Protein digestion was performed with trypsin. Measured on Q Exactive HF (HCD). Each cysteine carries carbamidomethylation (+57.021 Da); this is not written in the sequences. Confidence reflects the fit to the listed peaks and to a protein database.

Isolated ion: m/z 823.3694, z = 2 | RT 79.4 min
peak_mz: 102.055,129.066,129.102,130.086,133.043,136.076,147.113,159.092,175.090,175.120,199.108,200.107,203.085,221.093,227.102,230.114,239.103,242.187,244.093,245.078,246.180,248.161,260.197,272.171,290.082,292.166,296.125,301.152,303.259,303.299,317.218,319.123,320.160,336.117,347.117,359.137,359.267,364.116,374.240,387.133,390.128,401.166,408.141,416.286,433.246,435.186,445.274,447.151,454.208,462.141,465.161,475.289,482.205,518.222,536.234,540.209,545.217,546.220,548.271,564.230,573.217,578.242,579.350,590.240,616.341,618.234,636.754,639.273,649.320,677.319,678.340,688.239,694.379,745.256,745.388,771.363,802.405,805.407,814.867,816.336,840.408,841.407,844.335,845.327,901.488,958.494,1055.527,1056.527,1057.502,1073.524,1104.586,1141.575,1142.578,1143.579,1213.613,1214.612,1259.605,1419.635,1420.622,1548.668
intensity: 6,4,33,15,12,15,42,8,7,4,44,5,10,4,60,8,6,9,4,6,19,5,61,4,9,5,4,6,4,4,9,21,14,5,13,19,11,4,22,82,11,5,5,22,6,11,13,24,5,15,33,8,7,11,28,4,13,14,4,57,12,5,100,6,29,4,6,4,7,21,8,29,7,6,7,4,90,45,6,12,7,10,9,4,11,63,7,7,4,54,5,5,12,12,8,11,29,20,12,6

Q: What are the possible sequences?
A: PECWDGVGEGNAGAVK (0.99)

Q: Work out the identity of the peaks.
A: 147.113: y1, 246.180: y2, 317.218: y3, 374.240: y4, 445.274: y5, 616.341: y7, 745.388: y8, 802.405: y9, 958.494: y11, 1073.524: y12, 1259.605: y13, 1419.635: y14, 1548.668: y15, 227.102: b2, 387.133: b3, 573.217: b4, 688.239: b5, 745.256: b6, 844.335: b7, 129.102: y1-H2O, 130.086: y1-NH3, 1055.527: y12-H2O, 199.108: a2, 359.137: a3, 545.217: a4, 816.336: a7, 129.066: int(AG), 244.093: int(GEG), 290.082: int(EC), 319.123: int(CW-CO), 347.117: int(CW), 462.141: int(CWD), 102.055: immonium E, 133.043: immonium C(cam), 159.092: immonium W, 1056.527: y12-H2O isotope